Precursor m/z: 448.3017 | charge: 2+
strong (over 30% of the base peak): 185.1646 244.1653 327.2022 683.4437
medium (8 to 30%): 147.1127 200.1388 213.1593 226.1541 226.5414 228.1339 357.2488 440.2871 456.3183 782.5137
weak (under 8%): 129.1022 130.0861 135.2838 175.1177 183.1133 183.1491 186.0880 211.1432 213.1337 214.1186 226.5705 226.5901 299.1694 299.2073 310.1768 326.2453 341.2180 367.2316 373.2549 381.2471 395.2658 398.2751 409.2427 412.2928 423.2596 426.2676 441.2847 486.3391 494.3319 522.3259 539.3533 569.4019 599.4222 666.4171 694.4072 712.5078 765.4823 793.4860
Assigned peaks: 147.11 -> y_1 +K | 244.17 -> y_2 +P | 357.25 -> y_3 +L | 456.32 -> y_4 +V | 569.40 -> y_5 +L | 683.44 -> y_6 +N | 782.51 -> y_7 +V | 213.16 -> b_2 +LV | 327.20 -> b_3 +N | 440.29 -> b_4 +L | 539.35 -> b_5 +V | 129.10 -> y_1-18 | 130.09 -> y_1-17 | 226.15 -> y_2-18 | 666.42 -> y_6-17 | 765.48 -> y_7-17 | 310.18 -> b_3-17 | 423.26 -> b_4-17 | 522.33 -> b_5-17 | 185.16 -> a_2 | 299.21 -> a_3 | 412.29 -> a_4 | 183.15 -> int. LP-28 | 200.14 -> int. NL-28 | 211.14 -> int. LP | 214.12 -> int. VN | 228.13 -> int. NL | 326.25 -> int. LVL | 426.27 -> int. VNLV
Peptide call: LVNLVLPK
Conf.: 0.99
PTMs: none; Formula: C43H78N10O10; Precursor mass error: -1.6 ppm; Intensity explained: 90%; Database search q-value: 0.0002; Protein: Large ribosomal subunit protein uL5 (rplE, H9UD85); Location: 107-114; Order not fixed by the main ion series: none

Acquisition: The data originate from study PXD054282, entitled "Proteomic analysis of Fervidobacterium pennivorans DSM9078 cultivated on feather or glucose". The sample was prepared from Fervidobacterium pennivorans DSM 9078. The study asks which enzymes the thermophilic anaerobe Fervidobacterium pennivorans DSM 9078 uses to degrade chicken feather keratin. Cells were grown with feather or glucose as the sole carbon source, and both the cellular proteome and the exoproteome were analysed by label-free shotgun proteomics. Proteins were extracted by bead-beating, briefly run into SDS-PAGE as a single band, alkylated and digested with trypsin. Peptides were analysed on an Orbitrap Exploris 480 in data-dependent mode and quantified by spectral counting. Digestion enzyme: trypsin. The peptides were measured on Orbitrap Exploris 480.